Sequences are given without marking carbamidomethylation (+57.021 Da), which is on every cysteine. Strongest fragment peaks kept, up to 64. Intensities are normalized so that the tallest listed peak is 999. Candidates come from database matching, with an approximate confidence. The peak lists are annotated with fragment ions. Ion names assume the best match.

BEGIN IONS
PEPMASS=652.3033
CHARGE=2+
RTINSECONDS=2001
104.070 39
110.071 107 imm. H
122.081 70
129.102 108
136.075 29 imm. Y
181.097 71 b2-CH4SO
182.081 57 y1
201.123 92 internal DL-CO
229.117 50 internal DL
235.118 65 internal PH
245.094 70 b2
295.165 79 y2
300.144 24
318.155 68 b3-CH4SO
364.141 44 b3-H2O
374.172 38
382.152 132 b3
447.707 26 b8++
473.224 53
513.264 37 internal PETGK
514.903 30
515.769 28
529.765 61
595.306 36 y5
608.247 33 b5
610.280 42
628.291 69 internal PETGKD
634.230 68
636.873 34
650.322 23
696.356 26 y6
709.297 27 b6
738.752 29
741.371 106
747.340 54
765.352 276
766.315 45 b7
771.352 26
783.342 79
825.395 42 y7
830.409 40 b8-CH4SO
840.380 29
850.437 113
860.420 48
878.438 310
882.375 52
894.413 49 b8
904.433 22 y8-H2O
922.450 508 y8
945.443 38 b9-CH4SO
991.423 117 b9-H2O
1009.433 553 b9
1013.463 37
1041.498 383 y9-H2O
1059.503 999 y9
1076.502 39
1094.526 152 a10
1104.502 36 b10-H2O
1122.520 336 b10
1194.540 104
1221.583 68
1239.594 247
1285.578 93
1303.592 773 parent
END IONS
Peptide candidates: {"M[Oxidation]PHPETGKDLY": 0.99}
PTMs: oxidation on M1
Bond coverage: 9 of 10
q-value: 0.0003
Source protein: Bifunctional 3'-phosphoadenosine 5'-phosphosulfate synthase 1 (PAPSS1, O43252)

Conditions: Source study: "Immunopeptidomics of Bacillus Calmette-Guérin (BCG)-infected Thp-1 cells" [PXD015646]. Recorded for this sample: organism: Homo sapiens infected with Mycobacterium bovis BCG; strain: THP-1; material: macrophage-like cells (PMA-differentiated); treatment: infection with BCG-GFP; extract: HLA class I-bound peptides (W6/32 immunoprecipitation); fraction: pooled odd HPLC fractions. Peptides analyzed as is, no protease digest. Instrument | Orbitrap Fusion Lumos.